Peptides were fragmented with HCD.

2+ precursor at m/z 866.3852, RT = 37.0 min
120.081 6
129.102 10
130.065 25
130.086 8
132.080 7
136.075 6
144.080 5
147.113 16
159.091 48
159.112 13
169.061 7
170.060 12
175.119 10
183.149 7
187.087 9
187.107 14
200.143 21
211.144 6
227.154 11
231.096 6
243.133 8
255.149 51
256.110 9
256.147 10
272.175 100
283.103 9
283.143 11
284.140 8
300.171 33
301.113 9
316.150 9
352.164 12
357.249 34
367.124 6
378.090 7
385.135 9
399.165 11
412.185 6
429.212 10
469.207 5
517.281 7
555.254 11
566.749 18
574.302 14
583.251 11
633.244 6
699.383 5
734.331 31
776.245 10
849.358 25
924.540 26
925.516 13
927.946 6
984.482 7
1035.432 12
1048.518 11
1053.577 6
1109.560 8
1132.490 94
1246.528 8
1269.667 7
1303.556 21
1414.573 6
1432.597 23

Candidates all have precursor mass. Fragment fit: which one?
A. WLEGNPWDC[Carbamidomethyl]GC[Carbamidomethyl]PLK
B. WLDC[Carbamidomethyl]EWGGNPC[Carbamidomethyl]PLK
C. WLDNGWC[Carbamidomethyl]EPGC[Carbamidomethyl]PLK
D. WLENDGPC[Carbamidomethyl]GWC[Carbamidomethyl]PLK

WLEGNPWDC[Carbamidomethyl]GC[Carbamidomethyl]PLK, option A. Matched fragment ions of the b and y series: 14 for A, 5 for B, 6 for C and 7 for D.

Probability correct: 99%
Explained peaks: 147.113 y1 +K; 357.249 y3 +PL; 517.281 y4 +C[Carbamidomethyl]; 574.302 y5 +G; 734.331 y6 +C[Carbamidomethyl]; 849.358 y7 +D; 1035.432 y8 +W; 1132.490 y9 +P; 566.749 y9(2+); 1246.528 y10 +N; 1303.556 y11 +G; 1432.597 y12 +E; 300.171 b2 +WL; 429.212 b3 +E; 129.102 y1-H2O; 130.086 y1-NH3; 583.251 b5-NH3; 272.175 a2; 183.149 PL-CO internal; 211.144 PL internal; 243.133 LE internal; 283.103 EGN-H2O internal; 284.140 PW internal; 301.113 EGN internal; 378.090 C[Carbamidomethyl]GC[Carbamidomethyl] internal; 399.165 PWD internal; 776.245 PWDC[Carbamidomethyl]GC[Carbamidomethyl] internal; 159.091 imm(W)